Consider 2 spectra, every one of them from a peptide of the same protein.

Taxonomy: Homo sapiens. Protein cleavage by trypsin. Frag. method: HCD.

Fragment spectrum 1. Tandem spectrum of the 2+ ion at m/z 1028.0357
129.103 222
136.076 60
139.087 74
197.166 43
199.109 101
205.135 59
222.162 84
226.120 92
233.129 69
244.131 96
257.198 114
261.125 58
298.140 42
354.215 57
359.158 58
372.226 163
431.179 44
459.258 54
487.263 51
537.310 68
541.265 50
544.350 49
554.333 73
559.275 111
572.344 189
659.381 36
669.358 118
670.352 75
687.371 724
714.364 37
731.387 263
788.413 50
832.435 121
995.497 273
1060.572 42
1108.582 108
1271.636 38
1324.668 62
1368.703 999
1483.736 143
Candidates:
- KKDSIDPYIYTPFGTGPR (0.99)
Peak assignments:
- y12, 1368.703
- b6, 687.371
- y9, 995.497
- y7, 731.387
- b5, 572.344
- b3, 372.226
- y13, 1483.736
- y8, 832.435
- b6-H2O, 669.358
- b2, 257.198
- y10, 1108.582
- int TP, 199.109
- int KD, 244.131
- b5-H2O, 554.333
- int PY-CO, 233.129
- Imm-Y, 136.076
- int PY, 261.125
- b3-H2O, 354.215
- b4, 459.258
- y5, 487.263
- int YIYT, 541.265
- a5, 544.350
- int DSID, 431.179
- b9, 1060.572
- y11, 1271.636
- y7-NH3, 714.364

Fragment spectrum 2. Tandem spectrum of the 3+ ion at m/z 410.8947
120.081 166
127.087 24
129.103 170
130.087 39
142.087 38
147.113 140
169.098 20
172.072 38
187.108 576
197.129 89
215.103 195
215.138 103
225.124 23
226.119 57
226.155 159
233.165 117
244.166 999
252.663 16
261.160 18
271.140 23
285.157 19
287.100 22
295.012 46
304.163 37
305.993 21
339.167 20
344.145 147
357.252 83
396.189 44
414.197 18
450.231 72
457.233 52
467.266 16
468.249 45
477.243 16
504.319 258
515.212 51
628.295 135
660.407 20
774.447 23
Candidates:
- DVEINGVFIPK (0.90)
Peak assignments:
- y2, 244.166
- a2, 187.108
- y4, 504.319
- b2, 215.103
- y1-H2O, 129.103
- Imm-F, 120.081
- y2-H2O, 226.155
- b3, 344.145
- y1, 147.113
- b6, 628.295
- int FI-CO, 233.165
- y3, 357.252
- b4, 457.233
- y1-NH3, 130.087
- int NG, 172.072
- int NGV, 271.140
- y7, 774.447
- y6, 660.407
- int ING, 285.157
- int FI, 261.160
- int EING, 414.197
- y4++, 252.663

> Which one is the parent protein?
Cytochrome P450 3A5 (CYP3A5, P20815).

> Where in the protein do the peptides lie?
DVEINGVFIPK (380-390), KKDSIDPYIYTPFGTGPR (422-439).

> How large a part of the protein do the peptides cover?
6% of the protein: 29 of 502 residues.